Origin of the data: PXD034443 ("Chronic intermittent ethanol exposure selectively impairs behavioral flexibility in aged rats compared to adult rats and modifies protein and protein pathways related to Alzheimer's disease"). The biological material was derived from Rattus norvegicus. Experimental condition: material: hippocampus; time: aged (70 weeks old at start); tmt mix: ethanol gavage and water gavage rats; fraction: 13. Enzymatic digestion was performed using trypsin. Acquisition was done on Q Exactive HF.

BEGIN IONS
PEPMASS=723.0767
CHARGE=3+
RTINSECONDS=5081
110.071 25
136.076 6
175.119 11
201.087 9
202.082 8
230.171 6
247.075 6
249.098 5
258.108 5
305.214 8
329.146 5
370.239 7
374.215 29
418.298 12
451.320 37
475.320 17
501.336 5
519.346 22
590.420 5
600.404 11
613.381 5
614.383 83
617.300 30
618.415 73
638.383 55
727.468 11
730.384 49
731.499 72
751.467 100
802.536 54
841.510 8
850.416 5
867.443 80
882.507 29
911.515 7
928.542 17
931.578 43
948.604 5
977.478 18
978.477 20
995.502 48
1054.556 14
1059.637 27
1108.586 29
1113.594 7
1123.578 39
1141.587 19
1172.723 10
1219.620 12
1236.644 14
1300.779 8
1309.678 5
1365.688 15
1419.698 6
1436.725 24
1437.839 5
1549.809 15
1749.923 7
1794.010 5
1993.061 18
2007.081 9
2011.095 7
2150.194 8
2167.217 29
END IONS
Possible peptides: {"[TMTpro]-LTVIAEQIQHLQDQAR": "very high, 99%"}
Error: +0.1 ppm; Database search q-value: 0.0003; Protein match: Similar to human chromosome 1 open reading frame 50 (C5h1orf50, D4A7G9); Residues: 78-93; Protein's organism: Rattus norvegicus; Stretches of unproven order: Q12-D13, Q14-A15
Annotated peaks: 175.119 is y1 +R, 374.215 is y3 +QA, 617.300 is y5 +QD, 730.384 is y6 +L, 867.443 is y7 +H, 995.502 is y8 +Q, 1108.586 is y9 +I, 1236.644 is y10 +Q, 1365.688 is y11 +E, 1436.725 is y12 +A, 1549.809 is y13 +I, 1749.923 is y15 +TV, 418.298 is b1 +[TMTpro]-L, 519.346 is b2 +T, 618.415 is b3 +V, 731.499 is b4 +I, 802.536 is b5 +A, 931.578 is b6 +E, 1059.637 is b7 +Q, 1172.723 is b8 +I, 1300.779 is b9 +Q, 1437.839 is b10 +H, 1794.010 is b13 +LQD, 850.416 is y7-NH3, 978.477 is y8-NH3, 1219.620 is y10-NH3, 1419.698 is y12-NH3, 501.336 is b2-H2O, 600.404 is b3-H2O, 590.420 is a3, 2167.217 is parent, 201.087 is AE internal, 258.108 is EQ internal, 329.146 is AEQ internal, 110.071 is imm(H), 305.214 is tag ion